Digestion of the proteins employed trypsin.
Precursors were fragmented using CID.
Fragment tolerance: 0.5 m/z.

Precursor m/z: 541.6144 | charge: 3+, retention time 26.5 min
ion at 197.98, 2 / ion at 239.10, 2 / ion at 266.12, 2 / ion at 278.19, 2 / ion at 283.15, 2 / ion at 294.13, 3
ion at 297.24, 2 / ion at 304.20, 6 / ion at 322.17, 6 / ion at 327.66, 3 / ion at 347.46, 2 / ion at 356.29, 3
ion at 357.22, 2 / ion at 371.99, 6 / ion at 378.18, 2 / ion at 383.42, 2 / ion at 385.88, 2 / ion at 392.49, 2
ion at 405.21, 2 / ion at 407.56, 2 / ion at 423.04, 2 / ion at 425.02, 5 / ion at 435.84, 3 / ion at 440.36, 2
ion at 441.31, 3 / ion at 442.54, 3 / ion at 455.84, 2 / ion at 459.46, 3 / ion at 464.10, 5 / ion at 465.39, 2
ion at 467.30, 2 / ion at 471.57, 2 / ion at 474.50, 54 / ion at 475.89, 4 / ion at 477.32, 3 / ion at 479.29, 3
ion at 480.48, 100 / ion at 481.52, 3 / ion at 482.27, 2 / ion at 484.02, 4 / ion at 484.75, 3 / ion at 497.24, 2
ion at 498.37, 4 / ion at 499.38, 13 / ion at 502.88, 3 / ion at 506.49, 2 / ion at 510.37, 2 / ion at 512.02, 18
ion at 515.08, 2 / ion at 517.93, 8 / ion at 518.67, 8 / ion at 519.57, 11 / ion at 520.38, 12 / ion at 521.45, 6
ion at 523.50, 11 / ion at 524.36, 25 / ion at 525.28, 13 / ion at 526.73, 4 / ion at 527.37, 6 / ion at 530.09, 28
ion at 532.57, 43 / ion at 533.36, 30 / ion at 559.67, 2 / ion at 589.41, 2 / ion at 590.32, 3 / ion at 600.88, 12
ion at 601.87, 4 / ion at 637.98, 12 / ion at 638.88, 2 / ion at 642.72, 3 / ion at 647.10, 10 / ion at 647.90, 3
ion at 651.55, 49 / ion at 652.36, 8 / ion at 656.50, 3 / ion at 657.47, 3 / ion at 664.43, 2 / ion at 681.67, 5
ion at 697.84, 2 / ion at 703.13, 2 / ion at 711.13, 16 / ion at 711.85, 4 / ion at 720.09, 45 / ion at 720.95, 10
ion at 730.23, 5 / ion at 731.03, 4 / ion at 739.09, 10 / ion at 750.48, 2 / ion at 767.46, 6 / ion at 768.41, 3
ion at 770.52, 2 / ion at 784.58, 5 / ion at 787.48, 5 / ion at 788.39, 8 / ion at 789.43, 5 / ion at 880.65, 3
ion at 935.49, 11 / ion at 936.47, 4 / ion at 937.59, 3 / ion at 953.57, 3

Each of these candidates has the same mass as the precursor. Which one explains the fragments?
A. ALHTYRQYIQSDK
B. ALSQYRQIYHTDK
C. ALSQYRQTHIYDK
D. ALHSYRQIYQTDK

A: ALHTYRQYIQSDK. Count the b and y ions that match: 16 for A, 4 for B, 5 for C and 8 for D.

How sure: 99%
Fragment assignments:
477.32,y4
590.32,y5
519.57,y8++
600.88,y9++
651.55,y10++
720.09,y11++
480.48,y11+++
322.17,b3
637.98,b10++
739.09,b12++
711.13,y11-H2O++
474.50,y11-H2O+++